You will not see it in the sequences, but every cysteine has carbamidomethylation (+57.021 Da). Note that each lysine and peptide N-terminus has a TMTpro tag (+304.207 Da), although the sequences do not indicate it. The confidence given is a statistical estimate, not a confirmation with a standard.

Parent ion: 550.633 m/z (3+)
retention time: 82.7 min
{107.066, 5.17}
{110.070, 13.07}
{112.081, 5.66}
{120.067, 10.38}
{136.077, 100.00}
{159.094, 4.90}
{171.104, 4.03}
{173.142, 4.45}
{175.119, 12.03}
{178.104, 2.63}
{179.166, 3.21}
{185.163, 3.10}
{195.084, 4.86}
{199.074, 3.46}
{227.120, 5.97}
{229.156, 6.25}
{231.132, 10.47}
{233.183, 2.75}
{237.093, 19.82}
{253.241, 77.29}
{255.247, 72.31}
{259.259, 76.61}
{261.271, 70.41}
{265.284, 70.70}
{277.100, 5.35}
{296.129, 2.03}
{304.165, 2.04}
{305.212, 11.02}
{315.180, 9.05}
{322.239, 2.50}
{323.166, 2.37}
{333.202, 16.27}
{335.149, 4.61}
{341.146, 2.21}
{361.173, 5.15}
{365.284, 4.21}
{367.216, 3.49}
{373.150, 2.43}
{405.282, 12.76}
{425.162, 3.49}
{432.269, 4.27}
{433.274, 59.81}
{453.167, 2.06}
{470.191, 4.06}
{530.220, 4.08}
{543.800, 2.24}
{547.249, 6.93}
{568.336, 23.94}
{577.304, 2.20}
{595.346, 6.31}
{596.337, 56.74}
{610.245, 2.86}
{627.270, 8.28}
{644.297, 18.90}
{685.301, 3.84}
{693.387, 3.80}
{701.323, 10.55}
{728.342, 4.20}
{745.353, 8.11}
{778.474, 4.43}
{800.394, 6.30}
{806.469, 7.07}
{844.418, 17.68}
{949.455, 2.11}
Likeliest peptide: QYPLVTPNEER - firm
Monoisotopic mass: 1648.8745 Da; Share of listed intensity explained: 37%; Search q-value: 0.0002
Fragment ions:
175.119  y1+
304.165  y2+
547.249  y4+
644.297  y5+
745.353  y6+
844.418  y7+
433.274  b1+
596.337  b2+
693.387  b3+
806.469  b4+
530.220  y4-NH3+
627.270  y5-NH3+
405.282  a1+
568.336  a2+
778.474  a4+
341.146  internal PNE
470.191  internal PNEE
136.077  immonium Y

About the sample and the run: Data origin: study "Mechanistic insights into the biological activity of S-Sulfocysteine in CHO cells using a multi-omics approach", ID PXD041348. The sample is from Cricetulus griseus. Experimental condition: run type: fraction series; strain: CHO-K1 GS; material: cells; extract: tryptic peptides, high pH reversed-phase fraction; fraction: fraction 2. The digest was prepared with trypsin. What were the spectra measured on? timsTOF Pro.